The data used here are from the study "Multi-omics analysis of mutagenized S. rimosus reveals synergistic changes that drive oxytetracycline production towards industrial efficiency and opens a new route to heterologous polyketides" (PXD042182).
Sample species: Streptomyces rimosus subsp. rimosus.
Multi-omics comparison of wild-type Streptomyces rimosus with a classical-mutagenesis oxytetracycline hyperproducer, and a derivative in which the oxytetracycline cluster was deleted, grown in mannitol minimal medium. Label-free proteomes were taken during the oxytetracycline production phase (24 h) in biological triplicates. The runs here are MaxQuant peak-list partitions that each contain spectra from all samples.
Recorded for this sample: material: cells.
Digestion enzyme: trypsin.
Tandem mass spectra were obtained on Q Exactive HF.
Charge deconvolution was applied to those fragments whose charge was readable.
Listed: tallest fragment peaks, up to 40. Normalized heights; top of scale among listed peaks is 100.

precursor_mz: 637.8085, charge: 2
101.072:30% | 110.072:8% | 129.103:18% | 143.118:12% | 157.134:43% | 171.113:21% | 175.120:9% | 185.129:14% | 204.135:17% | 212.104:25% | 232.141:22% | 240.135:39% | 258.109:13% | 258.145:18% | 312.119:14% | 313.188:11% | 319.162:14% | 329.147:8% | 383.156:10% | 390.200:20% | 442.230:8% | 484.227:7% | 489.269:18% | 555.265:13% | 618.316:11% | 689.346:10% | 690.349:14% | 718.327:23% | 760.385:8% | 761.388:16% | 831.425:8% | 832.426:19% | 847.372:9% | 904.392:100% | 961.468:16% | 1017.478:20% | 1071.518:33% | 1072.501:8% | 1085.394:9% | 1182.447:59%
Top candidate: GSLIGEYAHDGR, probability 99%
Calculated mass: 1273.6051 Da | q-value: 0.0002 | Source protein: Secreted protein (SRIMR7_30095, A0ABY3Z7W2) | Residues: 247-258 | Organism: Streptomyces rimosus
Assignments: 110.072 (immonium H), 175.120 (y1), 232.141 (y2), 240.135 (b3-H2O), 258.145 (b3), 484.227 (y4), 555.265 (y5), 718.327 (y6), 847.372 (y7), 904.392 (y8), 1017.478 (y9)